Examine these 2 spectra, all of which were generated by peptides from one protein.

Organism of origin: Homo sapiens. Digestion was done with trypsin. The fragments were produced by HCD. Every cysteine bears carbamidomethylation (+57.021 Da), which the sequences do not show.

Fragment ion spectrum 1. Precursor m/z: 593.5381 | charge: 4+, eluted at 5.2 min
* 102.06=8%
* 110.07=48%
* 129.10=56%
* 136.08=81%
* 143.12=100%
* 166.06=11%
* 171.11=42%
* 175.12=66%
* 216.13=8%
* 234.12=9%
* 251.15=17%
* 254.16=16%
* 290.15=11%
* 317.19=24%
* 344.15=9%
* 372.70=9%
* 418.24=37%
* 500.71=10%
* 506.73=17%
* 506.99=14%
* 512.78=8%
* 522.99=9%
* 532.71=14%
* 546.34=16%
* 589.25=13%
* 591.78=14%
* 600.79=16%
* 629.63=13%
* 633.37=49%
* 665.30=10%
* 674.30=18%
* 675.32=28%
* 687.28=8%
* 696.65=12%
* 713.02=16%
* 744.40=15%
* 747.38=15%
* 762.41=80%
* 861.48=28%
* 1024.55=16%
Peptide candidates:
#1 AVIHYRDDETM[+15.9949]YVESKKDR (confident, 99%)
Fragment ions:
175.12  y1
290.15  y2
418.24  y3
546.34  y4
633.37  y5
317.19  y5^2+
762.41  y6
861.48  y7
1024.55  y8
512.78  y8^2+
696.65  y16^3+
171.11  b2
600.79  b10^2+
674.30  b11^2+
744.40  y6-18
372.70  y6-18^2+
591.78  b10-18^2+
665.30  b11-18^2+
143.12  a2
216.13  internal SK
251.15  internal IH
102.06  imm(E)
110.07  imm(H)
136.08  imm(Y)

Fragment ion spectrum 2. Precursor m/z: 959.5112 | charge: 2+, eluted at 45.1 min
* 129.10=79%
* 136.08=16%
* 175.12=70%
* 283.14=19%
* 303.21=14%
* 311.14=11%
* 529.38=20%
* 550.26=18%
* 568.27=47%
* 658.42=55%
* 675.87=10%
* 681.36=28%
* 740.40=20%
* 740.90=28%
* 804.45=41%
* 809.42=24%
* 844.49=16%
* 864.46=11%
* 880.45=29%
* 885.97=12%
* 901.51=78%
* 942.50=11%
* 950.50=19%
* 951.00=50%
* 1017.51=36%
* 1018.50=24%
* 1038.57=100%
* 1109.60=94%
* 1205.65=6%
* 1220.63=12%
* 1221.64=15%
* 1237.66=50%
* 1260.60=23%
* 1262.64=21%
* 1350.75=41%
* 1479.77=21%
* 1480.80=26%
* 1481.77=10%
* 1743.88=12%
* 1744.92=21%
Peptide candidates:
#1 FYKELQAHGADELLKR (confident, 99%)
Fragment ions:
175.12  y1
303.21  y2
529.38  y4
658.42  y5
844.49  y7
901.51  y8
1038.57  y9
1109.60  y10
1237.66  y11
1350.75  y12
675.87  y12^2+
740.40  y13^2+
804.45  y14^2+
885.97  y15^2+
311.14  b2
568.27  b4
681.36  b5
809.42  b6
880.45  b7
1017.51  b8
1260.60  b11
1220.63  y11-17
550.26  b4-18
283.14  a2
950.50  prec-18^2+
951.00  prec-17^2+
136.08  imm(Y)
740.90  y13^2+ isotope
1221.64  y11-17 isotope

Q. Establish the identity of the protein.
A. Actin-related protein 2/3 complex subunit 2 (ARPC2, O15144).

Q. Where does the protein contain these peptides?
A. FYKELQAHGADELLKR (63-78), AVIHYRDDETMYVESKKDR (142-160).

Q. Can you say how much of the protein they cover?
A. Covered residues: 35/300 (12%).